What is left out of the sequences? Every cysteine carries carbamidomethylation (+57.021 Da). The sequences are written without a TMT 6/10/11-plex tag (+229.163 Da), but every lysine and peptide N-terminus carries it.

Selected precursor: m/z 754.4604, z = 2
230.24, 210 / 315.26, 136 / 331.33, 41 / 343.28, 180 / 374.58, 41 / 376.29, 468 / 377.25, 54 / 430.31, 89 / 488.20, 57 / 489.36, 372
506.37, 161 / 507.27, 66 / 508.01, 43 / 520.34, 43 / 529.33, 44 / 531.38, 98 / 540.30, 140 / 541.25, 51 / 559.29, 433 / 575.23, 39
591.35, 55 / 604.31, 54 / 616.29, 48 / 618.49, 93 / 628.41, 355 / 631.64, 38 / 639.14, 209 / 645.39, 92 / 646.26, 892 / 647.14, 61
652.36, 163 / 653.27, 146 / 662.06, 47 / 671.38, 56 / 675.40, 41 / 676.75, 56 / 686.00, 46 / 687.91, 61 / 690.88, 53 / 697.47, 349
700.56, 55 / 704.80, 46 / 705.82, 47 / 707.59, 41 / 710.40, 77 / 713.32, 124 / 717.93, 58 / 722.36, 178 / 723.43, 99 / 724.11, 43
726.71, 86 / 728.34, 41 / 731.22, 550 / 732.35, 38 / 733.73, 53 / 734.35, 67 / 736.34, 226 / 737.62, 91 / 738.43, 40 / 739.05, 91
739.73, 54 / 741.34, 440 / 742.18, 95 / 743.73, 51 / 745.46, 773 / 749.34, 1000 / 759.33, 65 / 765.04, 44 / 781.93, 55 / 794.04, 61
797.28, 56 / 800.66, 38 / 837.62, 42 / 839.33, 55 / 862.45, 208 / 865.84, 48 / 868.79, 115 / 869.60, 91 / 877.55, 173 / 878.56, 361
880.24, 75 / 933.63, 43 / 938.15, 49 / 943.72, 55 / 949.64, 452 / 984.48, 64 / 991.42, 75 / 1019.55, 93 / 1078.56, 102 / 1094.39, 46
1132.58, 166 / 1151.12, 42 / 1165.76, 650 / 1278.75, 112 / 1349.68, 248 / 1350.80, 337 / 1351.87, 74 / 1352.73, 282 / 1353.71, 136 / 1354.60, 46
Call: ISESIPYLK
Confidence: 99%
Chemical formula: C65[13C]8H120N12[15N]2O19
Precursor mass error: -0.1 ppm
Backbone bonds with an ion: 8 of 8
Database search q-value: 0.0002
Protein: Aspartyl/asparaginyl beta-hydroxylase (Asph, Q8BSY0)
Residues: 487-495
Species: Mus musculus
Order taken from the database: none
Fragment annotation: a1 315.26 | b1 343.28 | y1 376.29 | y1 isotope 377.25 | b2 430.31 | y2 489.36 | a3 531.38 | b3 559.29 | b4-H2O 628.41 | b4 646.26 | b4 isotope 647.14 | y3 652.36 | b5-H2O 741.34 | b5-H2O isotope 742.18 | precursor-H2O++ 745.46 | y4 749.34 | b5 759.33 | y5 862.45 | y6 949.64 | b7 1019.55 | y7 1078.56 | b8 1132.58 | y8 1165.76

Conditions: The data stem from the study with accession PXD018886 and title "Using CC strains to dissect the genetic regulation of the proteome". The analysed material came from Mus musculus. Sample details: material: liver; strain: Collaborative Cross inbred strains (mixed); mixed: 10 Collaborative Cross mice of both sexes plus pooled reference channel. Enzymatic digestion was performed using trypsin. MS instrument: Orbitrap Fusion Lumos | fragmentation: CID. Fragment masses are of low resolution, good to about 0.5 m/z.